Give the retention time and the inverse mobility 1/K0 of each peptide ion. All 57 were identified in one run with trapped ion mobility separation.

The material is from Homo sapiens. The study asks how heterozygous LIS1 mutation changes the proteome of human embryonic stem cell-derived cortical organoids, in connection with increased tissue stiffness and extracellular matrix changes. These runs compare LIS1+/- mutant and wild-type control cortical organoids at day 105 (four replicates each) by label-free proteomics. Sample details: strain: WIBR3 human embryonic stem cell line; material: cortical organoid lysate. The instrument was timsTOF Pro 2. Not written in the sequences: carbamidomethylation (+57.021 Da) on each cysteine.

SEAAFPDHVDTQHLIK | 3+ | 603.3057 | 41.1 min | 0.839
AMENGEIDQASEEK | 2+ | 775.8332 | 18.6 min | 0.959
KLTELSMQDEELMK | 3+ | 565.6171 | 46.0 min | 0.788
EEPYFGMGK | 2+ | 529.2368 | 34.6 min | 0.829
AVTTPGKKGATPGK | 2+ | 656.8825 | 3.5 min | 0.919
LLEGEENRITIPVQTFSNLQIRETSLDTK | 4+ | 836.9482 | 73.4 min | 0.939
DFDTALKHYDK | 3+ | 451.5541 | 27.1 min | 0.709
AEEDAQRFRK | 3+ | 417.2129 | 3.8 min | 0.683
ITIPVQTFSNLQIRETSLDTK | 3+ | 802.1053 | 65.7 min | 0.981
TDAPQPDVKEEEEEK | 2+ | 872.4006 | 15.5 min | 1.023
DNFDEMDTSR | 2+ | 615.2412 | 25.8 min | 0.857
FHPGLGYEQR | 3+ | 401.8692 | 22.2 min | 0.673
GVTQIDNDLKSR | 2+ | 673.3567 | 21.2 min | 0.957
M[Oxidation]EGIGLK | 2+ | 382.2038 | 15.2 min | 0.709
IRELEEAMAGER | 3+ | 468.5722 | 30.7 min | 0.735
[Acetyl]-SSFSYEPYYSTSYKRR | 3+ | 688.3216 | 44.2 min | 0.842
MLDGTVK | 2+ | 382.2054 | 14.2 min | 0.710
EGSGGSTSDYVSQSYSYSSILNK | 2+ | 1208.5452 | 54.2 min | 1.201
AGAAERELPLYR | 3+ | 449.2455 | 28.7 min | 0.708
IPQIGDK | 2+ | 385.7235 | 16.6 min | 0.697
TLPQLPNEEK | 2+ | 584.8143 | 33.0 min | 0.843
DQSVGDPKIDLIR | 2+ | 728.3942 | 43.1 min | 1.021
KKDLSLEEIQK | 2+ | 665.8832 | 20.4 min | 0.916
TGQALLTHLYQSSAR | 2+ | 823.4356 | 41.7 min | 1.076
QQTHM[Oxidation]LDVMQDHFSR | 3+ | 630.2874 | 29.6 min | 0.850
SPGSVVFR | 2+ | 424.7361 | 22.2 min | 0.748
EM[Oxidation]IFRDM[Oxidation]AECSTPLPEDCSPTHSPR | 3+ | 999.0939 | 44.3 min | 1.046
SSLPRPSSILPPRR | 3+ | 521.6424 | 34.2 min | 0.810
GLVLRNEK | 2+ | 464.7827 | 8.5 min | 0.815
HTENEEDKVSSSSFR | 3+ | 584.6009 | 12.5 min | 0.843
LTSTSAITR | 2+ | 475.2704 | 13.0 min | 0.789
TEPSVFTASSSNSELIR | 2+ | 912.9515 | 49.9 min | 1.080
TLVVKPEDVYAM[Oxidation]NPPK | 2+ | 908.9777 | 39.7 min | 1.085
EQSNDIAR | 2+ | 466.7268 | 1.5 min | 0.774
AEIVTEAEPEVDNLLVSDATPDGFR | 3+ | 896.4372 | 75.2 min | 0.961
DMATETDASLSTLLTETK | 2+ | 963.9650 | 72.0 min | 1.115
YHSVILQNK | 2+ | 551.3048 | 14.2 min | 0.837
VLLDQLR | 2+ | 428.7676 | 39.9 min | 0.768
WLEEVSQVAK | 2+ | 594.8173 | 46.1 min | 0.872
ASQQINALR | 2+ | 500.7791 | 14.2 min | 0.804
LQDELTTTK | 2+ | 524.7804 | 17.1 min | 0.825
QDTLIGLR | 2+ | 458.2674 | 32.1 min | 0.798
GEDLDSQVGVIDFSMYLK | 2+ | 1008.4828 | 82.5 min | 1.118
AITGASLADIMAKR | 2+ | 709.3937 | 49.2 min | 1.023
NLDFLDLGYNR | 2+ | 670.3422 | 67.4 min | 0.912
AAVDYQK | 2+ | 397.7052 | 4.4 min | 0.713
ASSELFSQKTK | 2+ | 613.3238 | 11.0 min | 0.907
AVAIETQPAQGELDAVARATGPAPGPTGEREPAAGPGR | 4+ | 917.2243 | 52.3 min | 1.005
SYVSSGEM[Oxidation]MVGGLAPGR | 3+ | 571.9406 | 50.0 min | 0.858
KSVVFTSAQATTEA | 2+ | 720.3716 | 29.9 min | 0.948
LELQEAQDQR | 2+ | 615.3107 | 20.2 min | 0.888
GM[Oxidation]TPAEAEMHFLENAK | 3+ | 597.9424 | 49.9 min | 0.822
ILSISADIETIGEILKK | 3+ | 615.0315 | 89.4 min | 0.859
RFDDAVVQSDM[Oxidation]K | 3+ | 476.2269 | 18.9 min | 0.768
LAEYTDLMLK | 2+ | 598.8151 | 53.2 min | 0.878
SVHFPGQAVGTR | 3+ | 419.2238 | 22.8 min | 0.749
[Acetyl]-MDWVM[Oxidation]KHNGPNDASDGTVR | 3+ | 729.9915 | 42.5 min | 0.857